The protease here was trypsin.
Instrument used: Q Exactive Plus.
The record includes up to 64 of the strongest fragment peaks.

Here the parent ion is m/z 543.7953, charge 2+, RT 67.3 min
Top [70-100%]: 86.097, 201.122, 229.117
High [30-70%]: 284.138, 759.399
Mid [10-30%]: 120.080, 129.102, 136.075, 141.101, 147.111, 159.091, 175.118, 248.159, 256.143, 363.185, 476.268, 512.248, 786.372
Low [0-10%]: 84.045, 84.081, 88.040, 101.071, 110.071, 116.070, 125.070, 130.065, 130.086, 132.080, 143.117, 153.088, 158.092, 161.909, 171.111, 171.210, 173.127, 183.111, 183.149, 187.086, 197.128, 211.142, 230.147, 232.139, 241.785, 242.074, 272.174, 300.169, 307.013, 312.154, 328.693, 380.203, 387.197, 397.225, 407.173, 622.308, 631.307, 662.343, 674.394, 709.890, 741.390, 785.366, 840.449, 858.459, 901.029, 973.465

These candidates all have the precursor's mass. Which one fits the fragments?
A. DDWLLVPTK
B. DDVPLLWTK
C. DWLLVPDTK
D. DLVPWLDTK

D. The counts of b and y ions that match are 2 for A, 2 for B, 3 for C and 9 for D.

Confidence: near certain
Annotation: 147.111 (y1 +K), 248.159 (y2 +T), 363.185 (y3 +D), 476.268 (y4 +L), 662.343 (y5 +W), 759.399 (y6 +P), 380.203 (y6²⁺), 858.459 (y7 +V), 229.117 (b2 +DL), 129.102 (y1-H2O), 130.086 (y1-NH3), 230.147 (y2-H2O), 741.390 (y6-H2O), 840.449 (y7-H2O), 88.040 (a1), 201.122 (a2), 197.128 (internal VP), 256.143 (internal PW-CO), 272.174 (internal WL-CO), 284.138 (internal PW), 300.169 (internal WL), 512.248 (internal PWLD), 84.081 (Imm-K-NH3), 86.097 (Imm-L/I), 159.091 (Imm-W)